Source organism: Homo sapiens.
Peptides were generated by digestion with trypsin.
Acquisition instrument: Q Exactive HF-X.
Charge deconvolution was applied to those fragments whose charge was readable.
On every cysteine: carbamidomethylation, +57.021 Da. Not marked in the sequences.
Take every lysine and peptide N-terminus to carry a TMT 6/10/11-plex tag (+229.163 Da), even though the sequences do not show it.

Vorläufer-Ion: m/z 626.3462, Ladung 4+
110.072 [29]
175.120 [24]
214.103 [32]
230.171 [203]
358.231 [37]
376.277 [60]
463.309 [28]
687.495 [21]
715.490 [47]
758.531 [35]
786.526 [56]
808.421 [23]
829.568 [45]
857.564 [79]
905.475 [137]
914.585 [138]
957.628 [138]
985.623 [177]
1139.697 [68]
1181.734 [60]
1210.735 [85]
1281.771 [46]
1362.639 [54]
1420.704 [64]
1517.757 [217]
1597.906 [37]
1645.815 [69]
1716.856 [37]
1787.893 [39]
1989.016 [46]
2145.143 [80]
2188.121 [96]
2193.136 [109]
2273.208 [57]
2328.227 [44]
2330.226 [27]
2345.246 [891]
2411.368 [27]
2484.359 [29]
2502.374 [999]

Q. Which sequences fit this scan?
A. QKAAGAPGAACRPGCSQK
Probability: 0.99

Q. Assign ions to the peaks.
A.
376.277	y(1)+
808.421	y(5)+
905.475	y(6)+
1420.704	y(11)+
1517.757	y(12)+
1645.815	y(14)+
1716.856	y(15)+
1787.893	y(16)+
2145.143	y(17)+
358.231	b(1)+
715.490	b(2)+
786.526	b(3)+
857.564	b(4)+
914.585	b(5)+
985.623	b(6)+
1139.697	b(8)+
1210.735	b(9)+
1281.771	b(10)+
1597.906	b(12)+
687.495	a(2)+
758.531	a(3)+
829.568	a(4)+
957.628	a(6)+
2502.374	precursor+
230.171	tag ion

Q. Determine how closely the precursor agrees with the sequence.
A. The calculated value is m/z 626.3464, and the resulting error is -0.3 ppm.

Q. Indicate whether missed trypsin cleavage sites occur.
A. Yes; the enzyme missed 1, after K2.

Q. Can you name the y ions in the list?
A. y1, y5, y6, y11, y12, y14, y15, y16 and y17.

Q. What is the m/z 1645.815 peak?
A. The ion y(14)+ gives the peak at m/z 1645.815; it corresponds to the last 14 residues (GAPGAACRPGCSQK), charge 1+.